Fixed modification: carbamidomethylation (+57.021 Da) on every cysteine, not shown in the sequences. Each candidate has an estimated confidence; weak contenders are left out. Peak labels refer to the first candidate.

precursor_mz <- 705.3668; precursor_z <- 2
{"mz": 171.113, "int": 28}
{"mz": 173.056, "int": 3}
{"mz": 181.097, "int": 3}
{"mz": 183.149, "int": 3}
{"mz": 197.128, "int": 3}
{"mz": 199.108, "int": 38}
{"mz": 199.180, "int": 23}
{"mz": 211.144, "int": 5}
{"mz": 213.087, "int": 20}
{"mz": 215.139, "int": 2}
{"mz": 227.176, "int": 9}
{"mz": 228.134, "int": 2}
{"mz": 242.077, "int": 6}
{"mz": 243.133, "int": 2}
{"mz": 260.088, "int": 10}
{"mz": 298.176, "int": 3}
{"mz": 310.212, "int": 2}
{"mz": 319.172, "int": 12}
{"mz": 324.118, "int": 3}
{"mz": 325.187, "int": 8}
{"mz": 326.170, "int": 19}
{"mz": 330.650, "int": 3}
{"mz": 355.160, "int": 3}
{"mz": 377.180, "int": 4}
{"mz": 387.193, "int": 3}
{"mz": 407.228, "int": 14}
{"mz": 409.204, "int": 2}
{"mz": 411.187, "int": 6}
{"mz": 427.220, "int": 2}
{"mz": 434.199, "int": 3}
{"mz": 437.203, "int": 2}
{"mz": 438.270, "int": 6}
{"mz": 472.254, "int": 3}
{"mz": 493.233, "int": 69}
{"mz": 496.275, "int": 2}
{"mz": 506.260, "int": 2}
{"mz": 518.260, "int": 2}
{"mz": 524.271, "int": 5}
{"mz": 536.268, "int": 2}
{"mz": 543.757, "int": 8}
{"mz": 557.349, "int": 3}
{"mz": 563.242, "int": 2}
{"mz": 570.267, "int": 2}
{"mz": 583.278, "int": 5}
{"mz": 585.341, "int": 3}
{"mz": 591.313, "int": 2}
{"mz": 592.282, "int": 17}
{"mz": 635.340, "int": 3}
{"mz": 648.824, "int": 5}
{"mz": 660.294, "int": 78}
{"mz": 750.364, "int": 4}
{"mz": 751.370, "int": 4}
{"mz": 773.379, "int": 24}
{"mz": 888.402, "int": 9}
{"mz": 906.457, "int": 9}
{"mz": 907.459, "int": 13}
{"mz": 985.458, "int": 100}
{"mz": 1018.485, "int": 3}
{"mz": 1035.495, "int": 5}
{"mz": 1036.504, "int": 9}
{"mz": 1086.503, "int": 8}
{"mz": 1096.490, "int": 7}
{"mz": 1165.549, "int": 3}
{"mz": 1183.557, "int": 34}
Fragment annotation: 319.172: y3 +SGR; 434.199: y4 +D; 563.242: y5 +E; 660.294: y6 +P; 330.650: y6++; 773.379: y7 +I; 387.193: y7++; 888.402: y8 +D; 985.458: y9 +P; 493.233: y9++; 1086.503: y10 +T; 543.757: y10++; 1183.557: y11 +P; 592.282: y11++; 648.824: y12++ +L; 227.176: b2 +LL; 1165.549: y11-H2O; 583.278: y11-H2O++; 199.180: a2; 171.113: PT-CO internal; 181.097: PT-H2O internal; 183.149: LP-CO internal; 199.108: PT internal; 211.144: LP internal; 213.087: PD internal; 242.077: DSG-H2O internal; 260.088: DSG internal; 326.170: PDI internal; 411.187: PTPD internal; 427.220: TPDI internal; 524.271: PTPDI internal
ID: LLPTPDIPEDSGR - almost certain
Modifications: none
Calculated monoisotopic mass: 1408.7198 Da
Share of listed intensity explained: 80%
Bonds covered: 10 of 12
Organism: Aquifex aeolicus
Residues the ladder does not order: S11-R13

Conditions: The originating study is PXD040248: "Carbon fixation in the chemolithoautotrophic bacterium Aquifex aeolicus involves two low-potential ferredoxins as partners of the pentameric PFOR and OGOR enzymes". The analysed material came from Aquifex aeolicus. Experimental condition: strain: VF5; material: cells; medium: SME mineral medium with thiosulfate under H2/CO2; time: late exponential phase; extract: total protein extract (5% SDS), S-Trap digestion. The enzyme used for digestion was trypsin. These are HCD spectra acquired on Q Exactive.